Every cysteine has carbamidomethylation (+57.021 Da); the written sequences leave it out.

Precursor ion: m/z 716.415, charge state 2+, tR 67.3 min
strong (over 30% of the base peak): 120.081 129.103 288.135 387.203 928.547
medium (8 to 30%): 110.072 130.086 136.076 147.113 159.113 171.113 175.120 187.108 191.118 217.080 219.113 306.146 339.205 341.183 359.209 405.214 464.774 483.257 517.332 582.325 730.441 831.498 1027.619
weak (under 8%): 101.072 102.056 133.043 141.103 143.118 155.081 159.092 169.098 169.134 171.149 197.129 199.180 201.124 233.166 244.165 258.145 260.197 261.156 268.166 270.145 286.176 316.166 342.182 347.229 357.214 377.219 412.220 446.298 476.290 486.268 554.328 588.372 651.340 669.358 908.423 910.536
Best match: AFSVVPTAAAAVSLK 0.99
Formula: C66H110N16O19; Intensity explained: 77%; Bonds covered: 12 of 14
Fragment ions:
147.11,y1
260.20,y2
347.23,y3
446.30,y4
517.33,y5
588.37,y6
730.44,y8
831.50,y9
928.55,y10
464.77,y10++
1027.62,y11
219.11,b2
306.15,b3
405.21,b4
129.10,y1-H2O
130.09,y1-NH3
357.21,y8-NH3++
910.54,y10-H2O
288.14,b3-H2O
387.20,b4-H2O
486.27,b5-H2O
191.12,a2
377.22,a4
143.12,int(AV-CO)
159.11,int(SV-CO)
169.10,int(SV-H2O)
169.13,int(VP-CO)
171.11,int(AV)
187.11,int(SV)
197.13,int(VP)
201.12,int(SL)
258.15,int(AVS)
268.17,int(SVV-H2O)
270.15,int(PTA)
286.18,int(SVV)
341.18,int(PTAA)
412.22,int(PTAAA)
483.26,int(PTAAAA)
120.08,immonium F

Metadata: Sample organism: Homo sapiens. Sample details: material: liver tissue; method: LC-MS/MS, Q Exactive HF. MS/MS fragmentation: HCD.